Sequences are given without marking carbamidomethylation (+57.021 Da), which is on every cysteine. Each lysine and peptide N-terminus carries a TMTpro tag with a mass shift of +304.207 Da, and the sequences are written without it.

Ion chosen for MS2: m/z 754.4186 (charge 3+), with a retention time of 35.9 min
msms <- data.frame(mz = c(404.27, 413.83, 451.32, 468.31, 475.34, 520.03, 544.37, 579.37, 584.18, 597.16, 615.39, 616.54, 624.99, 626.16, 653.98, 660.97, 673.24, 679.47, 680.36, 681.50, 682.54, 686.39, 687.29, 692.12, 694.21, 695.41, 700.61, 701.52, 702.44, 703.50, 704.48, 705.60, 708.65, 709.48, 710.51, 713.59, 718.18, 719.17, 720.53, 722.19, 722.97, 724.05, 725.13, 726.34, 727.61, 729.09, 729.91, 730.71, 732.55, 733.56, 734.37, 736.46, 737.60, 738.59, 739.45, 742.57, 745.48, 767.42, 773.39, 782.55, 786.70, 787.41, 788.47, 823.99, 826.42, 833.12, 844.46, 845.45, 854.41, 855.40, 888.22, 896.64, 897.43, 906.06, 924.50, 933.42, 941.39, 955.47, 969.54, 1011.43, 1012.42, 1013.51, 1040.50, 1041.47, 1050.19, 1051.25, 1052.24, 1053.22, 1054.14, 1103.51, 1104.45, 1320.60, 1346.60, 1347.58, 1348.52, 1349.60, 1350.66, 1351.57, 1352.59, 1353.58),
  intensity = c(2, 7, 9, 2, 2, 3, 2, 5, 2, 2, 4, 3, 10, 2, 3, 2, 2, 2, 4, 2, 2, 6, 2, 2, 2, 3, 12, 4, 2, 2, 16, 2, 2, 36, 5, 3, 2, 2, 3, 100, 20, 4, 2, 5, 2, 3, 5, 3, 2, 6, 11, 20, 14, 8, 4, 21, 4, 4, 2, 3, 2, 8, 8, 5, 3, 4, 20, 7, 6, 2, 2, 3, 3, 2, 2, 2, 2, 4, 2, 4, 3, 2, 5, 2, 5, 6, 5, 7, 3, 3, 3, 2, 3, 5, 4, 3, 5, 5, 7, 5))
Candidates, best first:
- PAAAATGPPPGNTSSTQK (0.99)
Calculated monoisotopic mass: 2260.2309 Da; Mass error: +1.4 ppm; Intensity explained: 28%; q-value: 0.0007; Source protein: Activity-dependent neuroprotector homeobox protein (ADNP, Q9H2P0); Residues: 428-445; Precursor neutral mass: 2260.234 Da; Order not shown by the fragments: P1-A3, P9-N12
Matched peaks: y1 = 451.32; b3 = 544.37; y2 = 579.37; b4 = 615.39; y10(2+) = 660.97; y3 = 680.36; y3 isotope = 681.50; b5 = 686.39; b5 isotope = 687.29; y11-18(2+) = 700.61; b13(2+) = 704.48; y11(2+) = 709.48; y4 = 767.42; b6 = 787.41; y13(2+) = 788.47; y14(2+) = 823.99; b7-18 = 826.42; b7 = 844.46; b7 isotope = 845.45; y5 = 854.41; y5 isotope = 855.40; y6 = 955.47; y10 = 1320.60

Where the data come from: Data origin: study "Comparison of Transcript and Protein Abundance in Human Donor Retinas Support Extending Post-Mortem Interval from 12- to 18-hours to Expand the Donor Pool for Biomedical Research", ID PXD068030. Taxon: Homo sapiens. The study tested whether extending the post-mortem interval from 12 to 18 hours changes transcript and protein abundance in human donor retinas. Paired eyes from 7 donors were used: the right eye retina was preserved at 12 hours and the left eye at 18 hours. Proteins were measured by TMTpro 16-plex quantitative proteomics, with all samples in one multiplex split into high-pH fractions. Sample conditions: material: retina (macular punch inferior to fovea); mixed in multiplex: post-mortem interval 12 h and 18 h, 7 donors; fraction: high pH fraction 23% acetonitrile. Proteins were subjected to digestion with trypsin. Data were collected with CID fragmentation on Orbitrap Eclipse. Expect fragment mass errors of up to 0.5 m/z.